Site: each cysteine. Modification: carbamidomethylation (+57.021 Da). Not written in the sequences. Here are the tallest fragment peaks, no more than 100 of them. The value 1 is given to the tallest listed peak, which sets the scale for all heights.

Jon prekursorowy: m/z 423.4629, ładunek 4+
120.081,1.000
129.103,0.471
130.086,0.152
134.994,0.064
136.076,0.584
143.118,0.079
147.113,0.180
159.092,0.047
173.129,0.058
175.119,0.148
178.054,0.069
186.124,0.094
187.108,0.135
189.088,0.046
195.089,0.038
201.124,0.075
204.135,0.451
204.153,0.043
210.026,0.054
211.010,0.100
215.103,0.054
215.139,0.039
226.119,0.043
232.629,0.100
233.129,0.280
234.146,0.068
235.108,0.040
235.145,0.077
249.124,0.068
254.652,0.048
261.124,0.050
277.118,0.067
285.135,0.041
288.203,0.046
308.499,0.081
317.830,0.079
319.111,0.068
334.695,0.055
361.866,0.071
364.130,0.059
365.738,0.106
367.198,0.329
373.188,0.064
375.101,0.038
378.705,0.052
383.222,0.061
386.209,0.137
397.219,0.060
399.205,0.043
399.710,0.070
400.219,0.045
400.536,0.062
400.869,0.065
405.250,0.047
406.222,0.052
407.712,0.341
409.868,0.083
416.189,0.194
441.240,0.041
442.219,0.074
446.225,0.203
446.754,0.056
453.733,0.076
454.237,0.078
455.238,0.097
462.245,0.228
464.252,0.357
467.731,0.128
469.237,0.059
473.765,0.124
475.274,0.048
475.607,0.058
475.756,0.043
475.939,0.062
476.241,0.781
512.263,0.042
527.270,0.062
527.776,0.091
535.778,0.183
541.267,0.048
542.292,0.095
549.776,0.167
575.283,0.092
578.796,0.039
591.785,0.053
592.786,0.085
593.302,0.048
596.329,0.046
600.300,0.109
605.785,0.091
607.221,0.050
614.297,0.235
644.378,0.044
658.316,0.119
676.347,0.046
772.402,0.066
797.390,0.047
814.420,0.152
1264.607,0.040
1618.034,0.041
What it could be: {"[Carbamyl]-TRDLERHFEPYGK": "high, 85%"}
Modifications: carbamylation on the N-terminus; Theoretical neutral mass: 1689.8223 Da; Share of listed intensity explained: 60%; Neutral mass: 1689.822 Da
Matched peaks: Imm-F 120.081, y1-H2O 129.103, y1-NH3 130.086, Imm-Y 136.076, y1 147.113, y2-H2O 186.124, y2-NH3 187.108, y2 204.135, y4++ 232.629, int(PY-CO) 233.129, int(FE-CO) 249.124, int(PY) 261.124, int(FE) 277.118, int(HF) 285.135, b7+++ 317.830, y3 367.198, b6-NH3++ 399.205, b6++ 407.712, b9+++ 409.868, b3 416.189, int(RHF) 441.240, b10+++ 442.219, y4 464.252, b7-NH3++ 467.731, b7++ 476.241, b8-NH3++ 541.267, b8++ 549.776, y5-H2O 575.283, b9-NH3++ 605.785, b9++ 614.297, b5 658.316, b6-NH3 797.390, b6 814.420

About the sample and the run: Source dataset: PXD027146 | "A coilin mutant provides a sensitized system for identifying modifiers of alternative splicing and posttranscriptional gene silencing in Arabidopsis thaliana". The sample is from Arabidopsis thaliana. Sample conditions: strain: Col-0; material: seedlings; time: 2 weeks old. Digested with trypsin. Which instrument and fragmentation? Q Exactive and HCD.